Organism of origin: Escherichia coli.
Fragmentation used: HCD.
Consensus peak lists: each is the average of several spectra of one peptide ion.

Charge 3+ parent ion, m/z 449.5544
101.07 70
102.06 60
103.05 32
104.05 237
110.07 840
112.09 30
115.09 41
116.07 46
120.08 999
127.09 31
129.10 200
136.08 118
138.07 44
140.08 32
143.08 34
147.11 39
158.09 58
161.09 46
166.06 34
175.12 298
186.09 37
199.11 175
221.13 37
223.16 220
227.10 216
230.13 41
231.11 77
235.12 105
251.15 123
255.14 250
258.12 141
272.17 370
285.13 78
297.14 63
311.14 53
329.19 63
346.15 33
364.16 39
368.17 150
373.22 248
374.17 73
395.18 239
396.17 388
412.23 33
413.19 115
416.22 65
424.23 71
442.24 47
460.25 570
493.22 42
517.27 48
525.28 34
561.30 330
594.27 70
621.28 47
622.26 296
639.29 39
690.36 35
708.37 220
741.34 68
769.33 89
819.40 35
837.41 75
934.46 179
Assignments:
ion	m/z
a1	101.07
imm. E	102.06
imm. H	110.07
imm. R-NH3	112.09
imm. F	120.08
y1-NH3	158.09
y1	175.12
internal TP	199.11
internal PE	227.10
internal HP	235.12
y2-NH3	255.14
b2-H2O	258.12
y2	272.17
internal FH	285.13
b5-H2O^2	311.14
internal HPE-H2O	346.15
internal HPE	364.16
y3	373.22
internal PEF	374.17
b3-H2O	395.18
b3-NH3	396.17
b3	413.19
y4-H2O	442.24
y4	460.25
b4-NH3	493.22
y5	561.30
b5-H2O	621.28
b5-NH3	622.26
b5	639.29
y6-H2O	690.36
y6	708.37
b6-NH3	769.33
y7-H2O	819.40
y7	837.41
y8	934.46
Peptide matches:
1. QFHPEFTSTPR: 0.99
Modified residues: none
Formula: C61H87N17O18
Monoisotopic mass: 1345.6415 Da
Bond coverage: 8 of 10
From protein: CTP synthase (pyrG, P0A7E5)
Protein positions: 513-523
Species: Escherichia coli
Stretches of unproven order: Q1-H3